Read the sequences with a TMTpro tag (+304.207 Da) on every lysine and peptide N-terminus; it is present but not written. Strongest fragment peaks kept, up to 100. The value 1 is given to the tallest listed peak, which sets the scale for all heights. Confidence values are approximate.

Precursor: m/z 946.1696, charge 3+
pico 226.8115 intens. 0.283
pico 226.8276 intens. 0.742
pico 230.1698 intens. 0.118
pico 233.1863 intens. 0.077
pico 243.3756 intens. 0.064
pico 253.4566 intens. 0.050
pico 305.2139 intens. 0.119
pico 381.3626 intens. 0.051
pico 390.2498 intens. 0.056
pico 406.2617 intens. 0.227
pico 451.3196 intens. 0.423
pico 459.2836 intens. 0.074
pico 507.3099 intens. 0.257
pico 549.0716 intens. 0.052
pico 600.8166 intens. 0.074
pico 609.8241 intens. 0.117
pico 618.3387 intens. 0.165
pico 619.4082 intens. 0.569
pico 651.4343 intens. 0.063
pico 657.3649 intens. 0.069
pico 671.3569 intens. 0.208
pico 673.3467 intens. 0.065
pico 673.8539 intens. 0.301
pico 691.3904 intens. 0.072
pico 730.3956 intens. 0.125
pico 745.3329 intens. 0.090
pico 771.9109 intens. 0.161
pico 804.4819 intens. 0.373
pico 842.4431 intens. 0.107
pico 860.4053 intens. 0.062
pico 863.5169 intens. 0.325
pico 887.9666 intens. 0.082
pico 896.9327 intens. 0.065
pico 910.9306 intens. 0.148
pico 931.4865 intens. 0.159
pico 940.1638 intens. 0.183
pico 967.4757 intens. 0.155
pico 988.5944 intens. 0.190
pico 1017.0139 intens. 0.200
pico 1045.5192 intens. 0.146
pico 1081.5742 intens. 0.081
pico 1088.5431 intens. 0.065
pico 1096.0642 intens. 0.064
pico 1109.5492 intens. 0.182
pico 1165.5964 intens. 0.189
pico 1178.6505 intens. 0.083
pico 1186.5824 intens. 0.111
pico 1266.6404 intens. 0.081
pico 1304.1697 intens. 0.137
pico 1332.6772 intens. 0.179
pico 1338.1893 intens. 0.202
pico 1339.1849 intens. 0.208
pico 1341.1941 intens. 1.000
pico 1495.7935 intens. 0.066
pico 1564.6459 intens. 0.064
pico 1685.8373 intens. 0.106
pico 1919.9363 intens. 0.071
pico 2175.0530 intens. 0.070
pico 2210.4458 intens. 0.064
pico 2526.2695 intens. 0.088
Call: TTPSIIAYTQDGETLVGQPAK, carrying a potassium ion in place of a proton (+37.956 Da) at an undetermined site 90%
Labelled peaks: 451.32 [y1], 619.41 [y3], 671.36 [y10^2], 1685.84 [y13], 1919.94 [y15], 1017.01 [y16^2], 1165.60 [y19^2], 406.26 [b1], 507.31 [b2], 691.39 [b4], 804.48 [b5], 988.59 [b7], 1495.79 [b11], 940.16 [precursor-18^3], 305.21 [tag ion]

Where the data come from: Proteins were subjected to digestion with trypsin. Instrument of acquisition: Orbitrap Fusion Lumos.